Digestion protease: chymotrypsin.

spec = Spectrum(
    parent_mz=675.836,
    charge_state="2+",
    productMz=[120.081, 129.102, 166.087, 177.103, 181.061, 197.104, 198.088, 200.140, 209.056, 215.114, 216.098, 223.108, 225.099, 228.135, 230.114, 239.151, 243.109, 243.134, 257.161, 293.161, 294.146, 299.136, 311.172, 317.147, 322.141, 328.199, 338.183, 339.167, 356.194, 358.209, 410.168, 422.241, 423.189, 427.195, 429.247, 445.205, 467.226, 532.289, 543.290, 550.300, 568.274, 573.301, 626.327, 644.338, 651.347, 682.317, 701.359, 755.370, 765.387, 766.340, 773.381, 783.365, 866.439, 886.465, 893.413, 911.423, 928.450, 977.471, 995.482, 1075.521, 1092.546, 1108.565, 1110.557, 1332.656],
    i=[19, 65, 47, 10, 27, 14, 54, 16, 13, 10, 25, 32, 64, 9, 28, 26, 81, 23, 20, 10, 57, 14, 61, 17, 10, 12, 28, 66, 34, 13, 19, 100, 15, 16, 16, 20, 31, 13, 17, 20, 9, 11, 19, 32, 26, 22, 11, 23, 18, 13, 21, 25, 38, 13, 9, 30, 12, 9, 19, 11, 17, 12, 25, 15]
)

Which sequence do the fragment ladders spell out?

The precursor at m/z 675.836, charge 2+, has a neutral mass of 1349.657 Da.

From the C-terminus, the y series, with water plus one proton (19.018) as its origin:
y1 166.087: +147.069 = F
y2 223.108: +57.021 = G
y3 294.146: +71.038 = A
y4 422.241: +128.095 = K
y5 550.300: +128.059 = Q
y6 651.347: +101.047 = T
y7 765.387: +114.040 = N
y8 866.439: +101.052 = T
y9 995.482: +129.043 = E
y10 1108.565: +113.083 = L/I
Last y ion to whole peptide (MH+): 242.10 = a gap consistent with N + Q

b series read N-terminus first; origin at a proton (1.007):
b2 243.109: +242.102 = a gap consistent with N + Q
b3 356.194: +113.085 = L/I

Putting the steps together: <242.102>LETNTQKAGF. This is not a full sequence. L is written for L/I.

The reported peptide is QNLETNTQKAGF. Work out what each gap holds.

QN weighs 242.102, for the gap of 242.102.
Whole peptide: calculated 1349.658 Da, measured 1349.657.

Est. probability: 0.99
Ions assigned: immonium F (120.081), y1 (166.087), int(TN-H2O) (198.088), int(KA) (200.140), a2 (215.114), int(TN) (216.098), y2 (223.108), b2-H2O (225.099), int(NL) (228.135), int(TQ) (230.114), b2 (243.109), int(LE) (243.134), int(QK) (257.161), y3 (294.146), int(TNT-H2O) (299.136), int(TNT) (317.147), a3 (328.199), b3-H2O (338.183), b3-NH3 (339.167), b3 (356.194), int(TQK) (358.209), y4 (422.241), int(TQKA) (429.247), int(TNTQ) (445.205), b4-H2O (467.226), y5 (550.300), b5-H2O (568.274), y6 (651.347), b6-H2O (682.317), y7 (765.387), b7-H2O (783.365), y8 (866.439), b8-H2O (911.423), y9-H2O (977.471), y9 (995.482), y10 (1108.565), b10-H2O (1110.557)